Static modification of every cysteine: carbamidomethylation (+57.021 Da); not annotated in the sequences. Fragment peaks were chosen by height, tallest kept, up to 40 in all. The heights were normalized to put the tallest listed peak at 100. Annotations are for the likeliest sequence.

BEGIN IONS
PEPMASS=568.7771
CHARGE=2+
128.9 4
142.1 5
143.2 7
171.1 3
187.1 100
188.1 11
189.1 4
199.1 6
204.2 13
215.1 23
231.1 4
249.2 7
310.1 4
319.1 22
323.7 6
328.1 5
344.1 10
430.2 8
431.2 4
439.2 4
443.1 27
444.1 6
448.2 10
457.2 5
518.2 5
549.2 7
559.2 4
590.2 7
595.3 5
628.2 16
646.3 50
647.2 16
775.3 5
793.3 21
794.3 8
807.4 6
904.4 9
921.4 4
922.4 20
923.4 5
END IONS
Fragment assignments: 204.2 -> y2; 319.1 -> y3; 448.2 -> y4; 549.2 -> y5; 646.3 -> y6; 323.7 -> y6++; 793.3 -> y7; 922.4 -> y8; 518.2 -> y9++; 215.1 -> b2; 344.1 -> b3; 430.2 -> y4-H2O; 628.2 -> y6-H2O; 775.3 -> y7-H2O; 904.4 -> y8-H2O; 187.1 -> a2; 647.2 -> y6 M+1; 794.3 -> y7 M+1; 923.4 -> y8 M+1
Top candidate: TIEFPTEN[Deamidated]GK
Confidence: 99%
Close rivals: none close
Mods: deamidation on N8
Calculated mass: 1135.5397 Da
Precursor mass error: -0.1 ppm
Intensity explained: 73%
Cleavages seen: 8 of 9
Protein: Peptidase S9, prolyl oligopeptidase active site region (Tery_1371, Q115Z2)
Residues: 374-383
Species: Trichodesmium erythraeum
Measured neutral mass: 1135.540 Da
Order not shown by the fragments: G9-K10

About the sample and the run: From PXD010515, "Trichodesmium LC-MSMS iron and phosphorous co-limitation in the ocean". Taxonomy: Trichodesmium erythraeum IMS101. Sample details: strain: IMS101. Enzymatic digestion was performed using trypsin. Instrument used: Orbitrap Fusion. Fragment tolerance: 0.5 m/z.